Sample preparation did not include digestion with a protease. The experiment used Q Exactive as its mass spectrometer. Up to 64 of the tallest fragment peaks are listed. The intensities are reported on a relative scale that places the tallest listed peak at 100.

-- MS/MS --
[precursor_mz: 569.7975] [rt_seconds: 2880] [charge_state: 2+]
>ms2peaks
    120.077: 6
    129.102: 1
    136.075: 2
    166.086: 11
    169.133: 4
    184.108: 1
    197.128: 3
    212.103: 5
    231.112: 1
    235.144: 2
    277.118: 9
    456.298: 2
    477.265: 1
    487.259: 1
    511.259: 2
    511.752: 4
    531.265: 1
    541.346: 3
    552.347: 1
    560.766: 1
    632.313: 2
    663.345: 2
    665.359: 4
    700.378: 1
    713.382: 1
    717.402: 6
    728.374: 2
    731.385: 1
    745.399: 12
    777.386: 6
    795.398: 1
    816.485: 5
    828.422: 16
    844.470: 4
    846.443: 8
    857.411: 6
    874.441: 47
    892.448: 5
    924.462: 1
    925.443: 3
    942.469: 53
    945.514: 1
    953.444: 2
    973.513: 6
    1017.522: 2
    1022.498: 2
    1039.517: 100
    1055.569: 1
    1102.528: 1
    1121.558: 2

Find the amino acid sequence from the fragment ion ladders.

For precursor m/z 569.7975 and charge 2+: neutral mass 1137.580 Da.

Here is the y series, read from the C-terminus and starting from water plus a proton (19.018):
y1 166.086: +147.068 = F
y? 665.359: +499.273 = a gap, not read here
y? 828.422: +163.063 = Y
y? 942.469: +114.047 = N
y? 1039.517: +97.048 = P
The gap from the last y ion to the whole peptide (MH+) is 99.07, which corresponds to V

Stepping through the b ions from the N-terminus, beginning from a proton (1.007):
b2 197.128: +196.121 = perhaps P + V (order unknown)
b? 731.385: +534.257 = a gap, not read here
b? 844.470: +113.085 = L/I
b? 973.513: +129.043 = E
From the final b ion to the full peptide (MH+, water subtracted): 147.06 = F

Between the cleavages of b 731.385 and y 665.359, by the precursor mass: 257.15 = perhaps E + K, or R + T (order unknown)

Result: VPNY[257.15 Da]LEF, incomplete where a mass is shown. Leu and Ile weigh the same, so both are written L.

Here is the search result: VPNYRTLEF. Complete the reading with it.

257.15 Da is RT, whose residues add up to 257.149.
Total: 1137.582 Da calculated, 1137.580 Da from the precursor.

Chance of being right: 0.99
Labelled peaks: y(1) +F 166.086; y(5) 665.359; y(6) +Y 828.422; y(7) +N 942.469; y(8) +P 1039.517; b(2) +VP 197.128; b(6) 731.385; b(7) +L 844.470; b(8) +E 973.513; b(8)^2 487.259; y(2)-H2O 277.118; y(7)-H2O 924.462; y(7)-NH3 925.443; y(8)-NH3 1022.498; y(8)-H2O^2 511.259; y(8)-NH3^2 511.752; b(6)-H2O 713.382; a(2) 169.133; a(8) 945.514; internal-PN-CO 184.108; internal-PN 212.103; internal-PNYR 531.265; internal-PNYRT 632.313; internal-PNYRTL 745.399; Imm-Y 136.075